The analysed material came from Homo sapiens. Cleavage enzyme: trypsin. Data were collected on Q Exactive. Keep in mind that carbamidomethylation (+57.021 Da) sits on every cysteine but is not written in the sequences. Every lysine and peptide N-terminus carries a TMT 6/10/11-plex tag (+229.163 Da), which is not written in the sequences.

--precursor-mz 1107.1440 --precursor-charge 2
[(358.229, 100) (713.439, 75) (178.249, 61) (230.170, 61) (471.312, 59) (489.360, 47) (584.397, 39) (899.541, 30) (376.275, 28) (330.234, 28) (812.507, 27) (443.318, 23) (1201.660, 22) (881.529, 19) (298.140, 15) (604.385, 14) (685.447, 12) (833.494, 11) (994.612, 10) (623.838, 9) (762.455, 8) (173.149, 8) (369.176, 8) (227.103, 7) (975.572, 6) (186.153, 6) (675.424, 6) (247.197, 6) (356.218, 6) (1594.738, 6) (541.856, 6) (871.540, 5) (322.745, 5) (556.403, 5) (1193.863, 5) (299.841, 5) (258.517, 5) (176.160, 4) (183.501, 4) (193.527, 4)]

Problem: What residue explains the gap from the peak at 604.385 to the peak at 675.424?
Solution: The residue matching the gap of 71.039 is alanine (A), residue mass 71.037.

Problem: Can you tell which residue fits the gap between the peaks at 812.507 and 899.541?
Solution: The separation is 87.034, consistent with serine (S) at residue mass 87.032.

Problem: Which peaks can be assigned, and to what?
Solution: 227.103 (int PE); 230.170 (intact tag); 298.140 (int PEA); 330.234 (a1); 356.218 (int IIE); 358.229 (b1); 369.176 (int PEAA); 376.275 (y1); 443.318 (a2); 471.312 (b2); 489.360 (y2); 556.403 (a3); 584.397 (b3); 604.385 (y3); 675.424 (y4); 685.447 (a4); 713.439 (b4); 762.455 (y5); 812.507 (b5); 833.494 (y6); 871.540 (a6); 881.529 (b6-H2O); 899.541 (b6); 975.572 (y8); 994.612 (b7-H2O); 1201.660 (y10)

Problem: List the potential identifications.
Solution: QIIEVSLPEAAASADLK [near certain, 99%]

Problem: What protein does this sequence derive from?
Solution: TRPM8 channel-associated factor 1 (TCAF1, Q9Y4C2), residues 555 to 571.